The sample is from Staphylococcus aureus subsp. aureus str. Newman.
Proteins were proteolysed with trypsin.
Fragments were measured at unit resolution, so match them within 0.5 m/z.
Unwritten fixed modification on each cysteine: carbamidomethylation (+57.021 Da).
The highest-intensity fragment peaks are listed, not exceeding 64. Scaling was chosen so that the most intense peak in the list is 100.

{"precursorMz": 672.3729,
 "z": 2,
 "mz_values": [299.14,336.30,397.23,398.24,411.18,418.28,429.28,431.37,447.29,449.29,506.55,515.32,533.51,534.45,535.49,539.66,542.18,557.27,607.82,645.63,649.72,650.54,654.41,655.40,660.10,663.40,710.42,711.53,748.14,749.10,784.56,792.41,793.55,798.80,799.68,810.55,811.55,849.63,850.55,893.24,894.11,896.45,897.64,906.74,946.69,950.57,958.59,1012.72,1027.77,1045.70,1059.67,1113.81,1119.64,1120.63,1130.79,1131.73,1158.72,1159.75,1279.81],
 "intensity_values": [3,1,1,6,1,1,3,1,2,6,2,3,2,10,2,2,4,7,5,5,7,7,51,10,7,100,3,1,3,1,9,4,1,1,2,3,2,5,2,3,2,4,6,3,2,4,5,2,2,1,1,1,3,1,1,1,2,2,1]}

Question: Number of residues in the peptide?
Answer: Residue count: 11.

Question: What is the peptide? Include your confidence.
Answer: ETTDLLHK[Label:13C(6)15N(2)]VNR[Label:13C(6)15N(4)]
Confidence in the match: near certain, 99%

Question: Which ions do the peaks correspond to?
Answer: {"299.14": "y(2)+", "398.24": "y(3)+", "429.28": "b(4)-H2O+", "449.29": "y(7)++", "534.45": "y(4)+", "535.49": "y(4)+ isotope", "607.82": "y(10)++", "654.41": "y(5)-NH3+", "663.40": "precursor-H2O++", "784.56": "y(6)+", "792.41": "b(7)-H2O+", "793.55": "b(7)-H2O+ isotope", "810.55": "b(7)+", "811.55": "b(7)+ isotope", "897.64": "y(7)+", "946.69": "b(8)+", "1159.75": "b(10)+"}

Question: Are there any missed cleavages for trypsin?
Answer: Missed cleavages: none.

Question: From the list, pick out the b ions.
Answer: b7, b8 and b10.